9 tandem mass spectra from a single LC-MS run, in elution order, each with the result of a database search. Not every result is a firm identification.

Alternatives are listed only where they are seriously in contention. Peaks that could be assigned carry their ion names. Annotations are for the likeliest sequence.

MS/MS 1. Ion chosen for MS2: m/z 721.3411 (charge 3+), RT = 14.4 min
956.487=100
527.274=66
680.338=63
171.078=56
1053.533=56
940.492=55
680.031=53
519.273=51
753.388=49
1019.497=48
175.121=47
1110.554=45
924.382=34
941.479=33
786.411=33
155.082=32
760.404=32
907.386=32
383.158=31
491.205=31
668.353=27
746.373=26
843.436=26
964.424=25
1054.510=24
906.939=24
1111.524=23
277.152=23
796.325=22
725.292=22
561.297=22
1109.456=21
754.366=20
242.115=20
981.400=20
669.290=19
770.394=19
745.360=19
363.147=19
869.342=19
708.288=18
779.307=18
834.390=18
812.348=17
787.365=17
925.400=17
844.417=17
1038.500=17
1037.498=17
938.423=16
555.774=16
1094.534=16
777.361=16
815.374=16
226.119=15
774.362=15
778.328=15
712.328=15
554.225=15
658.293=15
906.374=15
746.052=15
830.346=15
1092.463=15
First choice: no confident match
Precursor neutral mass: 2161.001 Da

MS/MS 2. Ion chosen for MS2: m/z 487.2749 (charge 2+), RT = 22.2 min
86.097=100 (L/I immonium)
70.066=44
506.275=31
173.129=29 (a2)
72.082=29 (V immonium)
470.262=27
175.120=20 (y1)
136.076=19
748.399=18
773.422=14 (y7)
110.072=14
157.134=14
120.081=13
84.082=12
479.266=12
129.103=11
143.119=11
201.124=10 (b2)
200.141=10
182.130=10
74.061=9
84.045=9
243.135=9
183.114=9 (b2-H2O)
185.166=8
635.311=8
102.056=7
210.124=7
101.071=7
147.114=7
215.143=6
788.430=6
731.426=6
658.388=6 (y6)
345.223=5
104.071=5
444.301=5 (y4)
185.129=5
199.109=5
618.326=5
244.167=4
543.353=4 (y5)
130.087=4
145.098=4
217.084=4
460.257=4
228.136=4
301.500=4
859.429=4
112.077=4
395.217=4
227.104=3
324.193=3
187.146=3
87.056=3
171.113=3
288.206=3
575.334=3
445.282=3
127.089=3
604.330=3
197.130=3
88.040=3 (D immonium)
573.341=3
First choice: ISDDVIVGR (likely, 70%)
Precursor neutral mass: 972.535 Da

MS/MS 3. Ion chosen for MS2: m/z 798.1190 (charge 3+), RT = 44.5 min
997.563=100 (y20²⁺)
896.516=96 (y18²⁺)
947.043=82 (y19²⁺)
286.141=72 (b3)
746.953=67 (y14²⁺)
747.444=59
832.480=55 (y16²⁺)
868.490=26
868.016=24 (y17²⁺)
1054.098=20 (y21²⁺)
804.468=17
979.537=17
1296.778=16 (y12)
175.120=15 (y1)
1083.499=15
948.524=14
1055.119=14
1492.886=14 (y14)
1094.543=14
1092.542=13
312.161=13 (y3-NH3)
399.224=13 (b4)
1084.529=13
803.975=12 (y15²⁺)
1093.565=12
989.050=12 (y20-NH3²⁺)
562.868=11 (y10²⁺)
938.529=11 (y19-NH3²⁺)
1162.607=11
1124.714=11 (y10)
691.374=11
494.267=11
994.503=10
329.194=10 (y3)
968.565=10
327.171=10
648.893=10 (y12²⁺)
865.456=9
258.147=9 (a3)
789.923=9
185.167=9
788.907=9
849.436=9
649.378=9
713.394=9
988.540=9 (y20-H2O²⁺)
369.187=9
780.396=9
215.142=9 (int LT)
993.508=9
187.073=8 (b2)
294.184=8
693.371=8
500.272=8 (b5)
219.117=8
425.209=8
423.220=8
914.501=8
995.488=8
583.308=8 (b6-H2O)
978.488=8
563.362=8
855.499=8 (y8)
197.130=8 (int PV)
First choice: ADVLTTGAGNPVGDK[Dimethyl]LNVITVGPR (probable, 85%)
Mods: dimethylation on K15
Matched intensity: 63%
Protein's organism: Homo sapiens
Precursor neutral mass: 2391.335 Da

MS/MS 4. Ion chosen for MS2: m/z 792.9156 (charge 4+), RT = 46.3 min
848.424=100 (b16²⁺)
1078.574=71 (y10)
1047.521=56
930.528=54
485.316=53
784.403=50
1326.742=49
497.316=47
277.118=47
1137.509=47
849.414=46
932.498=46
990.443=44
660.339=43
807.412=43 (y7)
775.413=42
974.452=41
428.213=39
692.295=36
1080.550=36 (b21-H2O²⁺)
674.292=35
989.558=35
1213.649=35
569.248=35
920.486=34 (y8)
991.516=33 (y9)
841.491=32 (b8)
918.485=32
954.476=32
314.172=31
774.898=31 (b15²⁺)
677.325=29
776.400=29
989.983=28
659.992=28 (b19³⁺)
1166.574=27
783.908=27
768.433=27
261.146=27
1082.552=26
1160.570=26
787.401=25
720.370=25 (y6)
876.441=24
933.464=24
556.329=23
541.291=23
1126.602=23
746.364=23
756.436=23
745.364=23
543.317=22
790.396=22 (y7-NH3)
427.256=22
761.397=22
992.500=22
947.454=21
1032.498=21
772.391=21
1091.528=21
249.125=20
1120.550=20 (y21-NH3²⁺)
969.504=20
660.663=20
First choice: K[Dimethyl]VADALTNAVAHVDDM[Oxidation]PNALSALSDLHAHK (unlikely, 30%)
Precursor neutral mass: 3167.633 Da

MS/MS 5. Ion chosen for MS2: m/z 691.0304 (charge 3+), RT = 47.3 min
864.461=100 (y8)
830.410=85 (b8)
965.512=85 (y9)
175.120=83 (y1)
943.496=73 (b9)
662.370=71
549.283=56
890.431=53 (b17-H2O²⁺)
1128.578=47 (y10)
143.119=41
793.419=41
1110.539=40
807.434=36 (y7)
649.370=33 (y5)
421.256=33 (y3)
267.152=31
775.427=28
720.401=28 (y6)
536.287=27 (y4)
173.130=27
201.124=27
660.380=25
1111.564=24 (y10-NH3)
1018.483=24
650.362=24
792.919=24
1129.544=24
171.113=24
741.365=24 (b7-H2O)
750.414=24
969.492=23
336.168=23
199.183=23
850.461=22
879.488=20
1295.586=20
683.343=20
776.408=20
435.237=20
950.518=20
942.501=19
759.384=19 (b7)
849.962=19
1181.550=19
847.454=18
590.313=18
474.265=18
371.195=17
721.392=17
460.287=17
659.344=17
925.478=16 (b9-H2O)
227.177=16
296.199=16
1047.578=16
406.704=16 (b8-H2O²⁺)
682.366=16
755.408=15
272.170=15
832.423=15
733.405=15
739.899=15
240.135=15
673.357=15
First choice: M[Oxidation]K[Methyl]PLDGSALYTGSALDFVR (possible, 50%) / MK[Methyl]P[Oxidation]LDGSALYTGSALDFVR (unlikely, 20%) / M[Oxidation]KPLD[Methyl]GSALYTGSALDFVR (unlikely, 15%)
The fragments leave the site open.
Protein's organism: Homo sapiens
Precursor neutral mass: 2070.069 Da

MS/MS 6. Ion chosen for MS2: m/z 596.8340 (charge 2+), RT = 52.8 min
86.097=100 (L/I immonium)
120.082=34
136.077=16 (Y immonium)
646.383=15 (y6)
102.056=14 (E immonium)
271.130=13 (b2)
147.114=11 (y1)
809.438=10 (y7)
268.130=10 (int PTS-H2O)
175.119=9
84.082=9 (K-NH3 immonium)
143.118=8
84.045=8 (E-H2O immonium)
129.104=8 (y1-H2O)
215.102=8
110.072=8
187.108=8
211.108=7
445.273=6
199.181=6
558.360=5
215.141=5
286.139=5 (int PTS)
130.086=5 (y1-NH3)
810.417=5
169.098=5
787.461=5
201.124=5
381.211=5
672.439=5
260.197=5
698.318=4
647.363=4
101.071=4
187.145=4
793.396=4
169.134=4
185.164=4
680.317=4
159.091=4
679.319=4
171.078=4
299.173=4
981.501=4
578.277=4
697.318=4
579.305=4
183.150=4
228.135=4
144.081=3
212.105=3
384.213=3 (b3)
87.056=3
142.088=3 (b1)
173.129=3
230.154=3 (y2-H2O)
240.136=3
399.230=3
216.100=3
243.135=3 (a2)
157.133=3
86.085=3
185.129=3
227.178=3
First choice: [Formyl]-IEIYPTSLTK (probable, 85%)
Mods: formylation on the N-terminus
Matched intensity: 49%
Protein's organism: Homo sapiens
Precursor neutral mass: 1191.653 Da

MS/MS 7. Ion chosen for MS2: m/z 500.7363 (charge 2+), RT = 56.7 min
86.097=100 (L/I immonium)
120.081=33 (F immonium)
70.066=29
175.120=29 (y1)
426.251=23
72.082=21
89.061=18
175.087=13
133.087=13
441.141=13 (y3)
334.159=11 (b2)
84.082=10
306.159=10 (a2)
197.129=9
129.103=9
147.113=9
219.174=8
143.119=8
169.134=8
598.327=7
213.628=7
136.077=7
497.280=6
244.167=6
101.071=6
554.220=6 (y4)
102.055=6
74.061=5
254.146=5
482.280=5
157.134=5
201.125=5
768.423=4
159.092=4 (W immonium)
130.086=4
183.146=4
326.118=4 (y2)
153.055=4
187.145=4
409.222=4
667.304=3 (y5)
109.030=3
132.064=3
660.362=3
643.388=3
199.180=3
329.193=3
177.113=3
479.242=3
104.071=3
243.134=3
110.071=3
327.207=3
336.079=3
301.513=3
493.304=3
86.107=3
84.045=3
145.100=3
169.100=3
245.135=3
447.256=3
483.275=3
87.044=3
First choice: FWLIDC[Trioxidation]R (likely, 65%)
Precursor neutral mass: 999.458 Da

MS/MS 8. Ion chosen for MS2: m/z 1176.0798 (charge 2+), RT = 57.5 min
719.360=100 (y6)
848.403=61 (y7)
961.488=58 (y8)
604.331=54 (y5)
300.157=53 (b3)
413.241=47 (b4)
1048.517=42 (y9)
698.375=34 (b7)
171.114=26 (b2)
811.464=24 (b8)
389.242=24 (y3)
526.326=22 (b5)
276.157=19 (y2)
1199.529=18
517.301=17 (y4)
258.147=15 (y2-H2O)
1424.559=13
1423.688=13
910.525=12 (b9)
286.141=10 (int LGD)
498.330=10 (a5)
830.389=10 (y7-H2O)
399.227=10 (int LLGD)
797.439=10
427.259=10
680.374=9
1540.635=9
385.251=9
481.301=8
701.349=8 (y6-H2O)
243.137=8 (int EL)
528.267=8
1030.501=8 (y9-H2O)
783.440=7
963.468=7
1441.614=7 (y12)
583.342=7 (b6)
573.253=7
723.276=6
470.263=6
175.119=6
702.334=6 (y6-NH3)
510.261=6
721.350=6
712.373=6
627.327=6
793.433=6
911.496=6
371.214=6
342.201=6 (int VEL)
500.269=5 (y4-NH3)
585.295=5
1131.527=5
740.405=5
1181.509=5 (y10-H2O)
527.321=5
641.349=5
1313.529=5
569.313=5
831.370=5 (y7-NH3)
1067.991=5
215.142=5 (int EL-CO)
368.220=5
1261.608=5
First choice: AVELLGDIVQNC[Trioxidation]SLEDSQIEK (probable, 90%)
Mods: trioxidation on C12
Matched intensity: 75%
Protein's organism: Homo sapiens
Precursor neutral mass: 2350.145 Da

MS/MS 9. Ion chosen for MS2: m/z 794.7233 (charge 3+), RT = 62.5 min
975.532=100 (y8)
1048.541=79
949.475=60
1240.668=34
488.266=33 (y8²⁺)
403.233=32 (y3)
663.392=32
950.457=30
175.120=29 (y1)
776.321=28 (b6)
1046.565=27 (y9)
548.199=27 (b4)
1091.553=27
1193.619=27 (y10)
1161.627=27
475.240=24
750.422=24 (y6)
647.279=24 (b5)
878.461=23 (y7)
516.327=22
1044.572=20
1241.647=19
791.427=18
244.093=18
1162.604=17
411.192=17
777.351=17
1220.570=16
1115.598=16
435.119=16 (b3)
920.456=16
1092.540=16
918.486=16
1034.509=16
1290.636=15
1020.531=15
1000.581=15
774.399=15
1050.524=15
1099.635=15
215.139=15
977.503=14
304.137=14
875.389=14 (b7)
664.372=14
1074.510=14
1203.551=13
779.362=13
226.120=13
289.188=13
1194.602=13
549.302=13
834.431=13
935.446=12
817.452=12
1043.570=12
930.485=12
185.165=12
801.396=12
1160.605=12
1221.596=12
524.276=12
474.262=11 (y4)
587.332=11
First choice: [Carbamidomethyl]-DM[Oxidation]DLVEVNEAFAPQYLAVER (likely, 70%)
Precursor neutral mass: 2381.148 Da

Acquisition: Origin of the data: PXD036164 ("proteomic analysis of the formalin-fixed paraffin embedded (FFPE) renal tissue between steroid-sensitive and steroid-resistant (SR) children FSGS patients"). Organism: Homo sapiens. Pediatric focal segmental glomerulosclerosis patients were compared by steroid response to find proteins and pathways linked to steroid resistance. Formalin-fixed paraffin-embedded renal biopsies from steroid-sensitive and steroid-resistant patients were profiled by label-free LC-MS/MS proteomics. Sample conditions: material: kidney biopsy, formalin-fixed paraffin-embedded; clinical group: focal segmental glomerulosclerosis (children). Cleaved with trypsin. How were the spectra acquired? On Q Exactive HF, using HCD.